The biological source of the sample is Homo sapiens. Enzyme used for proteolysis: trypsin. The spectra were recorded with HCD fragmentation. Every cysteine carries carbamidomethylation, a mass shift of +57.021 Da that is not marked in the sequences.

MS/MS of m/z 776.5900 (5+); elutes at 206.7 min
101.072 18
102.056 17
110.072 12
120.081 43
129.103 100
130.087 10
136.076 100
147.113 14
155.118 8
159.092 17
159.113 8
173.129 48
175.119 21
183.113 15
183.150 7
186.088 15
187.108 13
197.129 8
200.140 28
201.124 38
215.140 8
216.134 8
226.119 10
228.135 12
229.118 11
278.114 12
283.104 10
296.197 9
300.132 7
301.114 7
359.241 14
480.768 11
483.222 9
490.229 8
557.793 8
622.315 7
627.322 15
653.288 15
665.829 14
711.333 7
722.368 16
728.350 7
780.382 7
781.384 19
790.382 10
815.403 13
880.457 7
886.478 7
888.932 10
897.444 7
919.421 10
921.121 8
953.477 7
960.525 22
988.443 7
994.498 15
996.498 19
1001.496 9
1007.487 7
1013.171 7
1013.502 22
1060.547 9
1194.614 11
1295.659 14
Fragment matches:
mz,ion
147.11,y1
490.23,y4
653.29,y5
781.38,y6
880.46,y7
994.50,y8
1194.61,y10
1295.66,y11
1013.17,y25^3
201.12,b2
728.35,b7
129.10,y1-H2O
130.09,y1-NH3
183.11,b2-H2O
296.20,b3-H2O
711.33,b7-NH3
173.13,a2
300.13,int GQN
301.11,int DGQ
101.07,imm(Q)
120.08,imm(F)
136.08,imm(Y)
1013.50,y25^3 13C
Best candidate: LSLDGQNIYNACCTLRIDFSKLTSLNVKYNNDK selected as M+1
Est. probability: 80%
Other possibilities: LSLDGQNIYN[+0.9840]ACCTLRIDFSKLTSLNVKYNNDK [5%]
Protein match: Polypyrimidine tract-binding protein 1 (PTBP1, P26599)
Protein positions: 239-271
Taxon: Homo sapiens
Precursor neutral mass: 3877.914 Da (M+1 peak)